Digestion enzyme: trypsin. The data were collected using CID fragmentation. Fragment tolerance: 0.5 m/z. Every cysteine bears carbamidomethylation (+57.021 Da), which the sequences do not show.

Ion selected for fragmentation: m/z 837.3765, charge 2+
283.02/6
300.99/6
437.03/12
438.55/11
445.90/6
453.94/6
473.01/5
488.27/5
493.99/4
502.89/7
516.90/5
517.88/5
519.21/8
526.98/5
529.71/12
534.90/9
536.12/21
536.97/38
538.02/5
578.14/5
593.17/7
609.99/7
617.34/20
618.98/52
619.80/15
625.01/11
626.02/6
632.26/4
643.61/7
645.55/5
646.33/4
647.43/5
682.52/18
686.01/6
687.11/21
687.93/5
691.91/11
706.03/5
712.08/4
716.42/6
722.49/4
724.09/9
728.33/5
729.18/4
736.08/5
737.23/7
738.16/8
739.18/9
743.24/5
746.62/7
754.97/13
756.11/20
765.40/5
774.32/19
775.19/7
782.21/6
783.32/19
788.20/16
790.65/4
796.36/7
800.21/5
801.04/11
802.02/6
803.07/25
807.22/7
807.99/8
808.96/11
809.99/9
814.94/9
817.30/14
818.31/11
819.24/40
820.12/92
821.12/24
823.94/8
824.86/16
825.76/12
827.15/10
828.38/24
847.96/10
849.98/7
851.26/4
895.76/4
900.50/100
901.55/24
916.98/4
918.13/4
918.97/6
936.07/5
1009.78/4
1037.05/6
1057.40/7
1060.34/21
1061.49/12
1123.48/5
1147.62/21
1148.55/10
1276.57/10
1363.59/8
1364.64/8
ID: FYSESCPSVEDVVR (secure)
Mods: only the fixed ones; Molecular formula: C72H108N18O26S; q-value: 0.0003; Measured neutral mass: 1672.738 Da; Order not fixed by the main ion series: F1-Y2, S5-C6, P7-S8, D11-R14
Annotated peaks: y8 = 900.50, y8 isotope = 901.55, prec-H2O++ = 828.38, y10 = 1147.62, y5 = 617.34, b6 = 774.32, y12++ = 682.52, y10 isotope = 1148.55, y11 = 1276.57, y12 = 1363.59, y12 isotope = 1364.64, b6 isotope = 775.19, b9 = 1057.40, y6 = 716.42, y4 = 488.27